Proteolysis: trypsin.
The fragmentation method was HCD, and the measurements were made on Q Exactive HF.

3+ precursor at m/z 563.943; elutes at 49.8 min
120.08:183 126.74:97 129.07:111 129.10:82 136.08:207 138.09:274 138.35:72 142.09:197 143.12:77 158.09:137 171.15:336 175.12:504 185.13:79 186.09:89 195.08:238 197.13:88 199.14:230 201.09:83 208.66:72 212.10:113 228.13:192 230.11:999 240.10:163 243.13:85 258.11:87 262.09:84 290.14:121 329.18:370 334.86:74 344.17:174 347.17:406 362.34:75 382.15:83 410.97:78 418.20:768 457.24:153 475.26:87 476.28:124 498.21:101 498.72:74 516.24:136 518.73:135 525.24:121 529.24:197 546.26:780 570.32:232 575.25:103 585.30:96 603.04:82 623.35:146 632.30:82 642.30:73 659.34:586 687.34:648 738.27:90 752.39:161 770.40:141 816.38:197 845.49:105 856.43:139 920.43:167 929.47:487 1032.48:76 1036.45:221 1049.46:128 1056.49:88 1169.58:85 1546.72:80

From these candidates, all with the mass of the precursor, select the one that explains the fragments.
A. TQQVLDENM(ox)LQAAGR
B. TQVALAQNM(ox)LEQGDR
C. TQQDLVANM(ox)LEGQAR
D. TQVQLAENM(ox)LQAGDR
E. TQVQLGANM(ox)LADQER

Answer: D (TQVQLAENM(ox)LQAGDR).

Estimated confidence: 0.99
Identified fragments:
mz,ion
230.11,b2
546.26,y5
418.20,y4
659.34,y6
175.12,y1
347.17,y3
329.18,b3
570.32,b5
529.24,y5-NH3
228.13,int. QV
920.43,y8
752.39,b7-H2O
457.24,b4
623.35,b6-H2O
770.40,b7
856.43,y8-CH4SO
158.09,y1-NH3
1049.46,y9
290.14,y2
525.24,y9^2+
212.10,b2-H2O
129.07,int. AG
1169.58,y11-CH4SO
262.09,int. NM(ox)
201.09,int. AE
185.13,int. LA